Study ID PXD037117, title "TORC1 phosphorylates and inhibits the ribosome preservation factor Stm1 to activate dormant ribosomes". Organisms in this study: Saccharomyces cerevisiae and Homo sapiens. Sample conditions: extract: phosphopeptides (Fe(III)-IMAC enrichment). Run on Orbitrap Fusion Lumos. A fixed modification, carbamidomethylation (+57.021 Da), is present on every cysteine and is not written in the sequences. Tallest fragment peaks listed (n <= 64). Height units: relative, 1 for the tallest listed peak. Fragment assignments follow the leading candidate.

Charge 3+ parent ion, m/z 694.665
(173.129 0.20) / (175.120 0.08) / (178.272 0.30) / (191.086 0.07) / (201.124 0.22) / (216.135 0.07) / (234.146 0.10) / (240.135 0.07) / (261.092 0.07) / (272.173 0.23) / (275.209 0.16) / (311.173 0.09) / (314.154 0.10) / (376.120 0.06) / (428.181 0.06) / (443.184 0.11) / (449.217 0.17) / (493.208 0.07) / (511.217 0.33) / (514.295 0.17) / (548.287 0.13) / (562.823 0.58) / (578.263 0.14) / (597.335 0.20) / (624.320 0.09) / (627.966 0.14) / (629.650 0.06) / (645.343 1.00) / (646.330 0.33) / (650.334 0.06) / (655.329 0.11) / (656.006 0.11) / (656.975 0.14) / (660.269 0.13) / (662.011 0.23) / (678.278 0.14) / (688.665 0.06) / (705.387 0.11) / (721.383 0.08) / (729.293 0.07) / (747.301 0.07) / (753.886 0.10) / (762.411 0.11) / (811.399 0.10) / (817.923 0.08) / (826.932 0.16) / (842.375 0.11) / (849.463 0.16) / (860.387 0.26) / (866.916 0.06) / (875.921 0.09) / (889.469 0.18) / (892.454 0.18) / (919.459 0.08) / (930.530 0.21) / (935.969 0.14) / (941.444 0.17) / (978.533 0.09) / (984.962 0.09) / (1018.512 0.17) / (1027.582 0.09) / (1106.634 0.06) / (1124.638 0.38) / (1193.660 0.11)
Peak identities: 275.209 = y2 +KK | 705.387 = y6 | 930.530 = y8 +PK | 1027.582 = y9 +P | 514.295 = y9^2 | 1124.638 = y10 +P | 562.823 = y10^2 | 753.886 = y13^2 +SKS(+79.97) | 811.399 = y14^2 +D | 875.921 = y15^2 +E | 941.444 = y16^2 +M | 627.966 = y16^3 | 984.962 = y17^2 +S | 656.975 = y17^3 | 201.124 = b2 +LS | 1106.634 = y10-H2O | 1193.660 = y11-H3PO4 | 597.335 = y11-H3PO4^2 | 762.411 = y14-H3PO4^2 | 826.932 = y15-H3PO4^2 | 866.916 = y15-H2O^2 | 892.454 = y16-H3PO4^2 | 935.969 = y17-H3PO4^2 | 314.154 = b3-H2O | 860.387 = b8-H3PO4 | 919.459 = b17-H3PO4^2 | 173.129 = a2 | 662.011 = precursor-H3PO4^3 | 688.665 = precursor-H2O^3 | 216.135 = internal SK | 261.092 = internal ME | 376.120 = internal MED
Possible sequences: {"LSMEDSKS(+79.97)PPPKATEEKK": "high"}
Modified residues: phosphorylation on S8
Calculated mass: 2080.9752 Da
Intensity explained: 50%
Order not fixed by the main ion series: S6-S8, P11-K12, A13-E16